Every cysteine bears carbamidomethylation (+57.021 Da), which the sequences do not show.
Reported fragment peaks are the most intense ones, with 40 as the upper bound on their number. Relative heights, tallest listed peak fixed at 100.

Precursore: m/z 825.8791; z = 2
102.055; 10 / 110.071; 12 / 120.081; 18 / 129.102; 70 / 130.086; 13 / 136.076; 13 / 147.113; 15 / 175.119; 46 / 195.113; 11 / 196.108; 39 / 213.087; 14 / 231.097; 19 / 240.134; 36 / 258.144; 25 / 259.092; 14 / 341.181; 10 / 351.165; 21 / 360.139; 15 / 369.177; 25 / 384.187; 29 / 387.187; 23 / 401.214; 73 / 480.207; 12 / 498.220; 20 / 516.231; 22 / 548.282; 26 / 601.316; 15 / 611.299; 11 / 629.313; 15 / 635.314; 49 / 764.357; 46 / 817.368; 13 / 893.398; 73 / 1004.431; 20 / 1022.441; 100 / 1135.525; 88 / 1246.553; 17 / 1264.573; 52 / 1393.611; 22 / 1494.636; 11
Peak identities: Imm-E (102.055), Imm-F (120.081), a(1) (129.102), y(1) (175.119), int(TE-H2O) (213.087), int(TE) (231.097), b(2)-H2O (240.134), b(2) (258.144), int(EE) (259.092), int(TEE) (360.139), b(3)-H2O (369.177), y(3)-NH3 (384.187), b(3) (387.187), y(3) (401.214), b(4)-H2O (498.220), b(4) (516.231), y(4) (548.282), a(5) (601.316), b(5)-H2O (611.299), b(5) (629.313), y(5) (635.314), y(6) (764.357), precursor-NH3²⁺ (817.368), y(7) (893.398), y(8)-H2O (1004.431), y(8) (1022.441), y(9) (1135.525), y(10)-H2O (1246.553), y(10) (1264.573), y(11) (1393.611)
ID: [Formyl]-KTEELEEESFPER
Estimated confidence: leaning
Could also be: K[Formyl]TEELEEESFPER - doubtful
The doubt is over which residue is modified.
Protein match: Thyroid hormone receptor-associated protein 3 (THRAP3, Q9Y2W1); Residues: 486-498; Species: Homo sapiens; Observed mass: 1649.744 Da

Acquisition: Sample source (organism): Homo sapiens. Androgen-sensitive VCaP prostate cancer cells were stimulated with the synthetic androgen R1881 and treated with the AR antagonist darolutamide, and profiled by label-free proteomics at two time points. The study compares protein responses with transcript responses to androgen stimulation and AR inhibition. Sample conditions: strain: VCaP; material: prostate cancer cell line. Enzyme: trypsin. Acquisition details: instrument Q Exactive Plus, fragmentation HCD.